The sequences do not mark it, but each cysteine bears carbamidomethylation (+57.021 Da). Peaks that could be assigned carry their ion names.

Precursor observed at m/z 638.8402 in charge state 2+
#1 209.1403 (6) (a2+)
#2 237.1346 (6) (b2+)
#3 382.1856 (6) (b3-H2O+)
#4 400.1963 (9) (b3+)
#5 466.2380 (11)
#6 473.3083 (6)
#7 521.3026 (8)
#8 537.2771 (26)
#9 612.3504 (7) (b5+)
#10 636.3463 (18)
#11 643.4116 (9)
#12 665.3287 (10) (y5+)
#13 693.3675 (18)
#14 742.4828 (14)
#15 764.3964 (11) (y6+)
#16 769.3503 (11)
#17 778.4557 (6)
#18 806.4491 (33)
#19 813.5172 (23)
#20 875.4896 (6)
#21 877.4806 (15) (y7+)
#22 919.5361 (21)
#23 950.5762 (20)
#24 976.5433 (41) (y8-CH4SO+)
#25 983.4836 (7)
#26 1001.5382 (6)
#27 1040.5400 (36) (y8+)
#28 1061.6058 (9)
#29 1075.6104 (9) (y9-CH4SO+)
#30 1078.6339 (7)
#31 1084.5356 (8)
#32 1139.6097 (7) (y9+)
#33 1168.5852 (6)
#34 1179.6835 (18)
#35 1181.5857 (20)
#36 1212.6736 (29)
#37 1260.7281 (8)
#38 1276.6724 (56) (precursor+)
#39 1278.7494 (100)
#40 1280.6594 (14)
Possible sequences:
- HVYLVTELM[Oxidation]R (very high)
Mods: oxidation on M9
Calculated monoisotopic mass: 1275.6645 Da
Mass error: +1.0 ppm
Matched intensity: 32%
Cleavages seen: 5 of 9
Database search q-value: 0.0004
Protein's organism: Mus musculus
Observed mass: 1275.666 Da
Order taken from the database: T6-R10

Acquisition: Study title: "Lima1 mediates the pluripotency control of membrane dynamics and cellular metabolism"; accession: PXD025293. Sample organism: Mus musculus. The sample: treatment: proximity-dependent biotinylation of Lima1 interactors; extract: anti-biotin antibody enrichment of biotinylated peptides. Digestion of the proteins employed trypsin. What were the spectra measured on? timsTOF Pro. Fragment m/z values are singly charged equivalents where a charge could be assigned, and as recorded otherwise.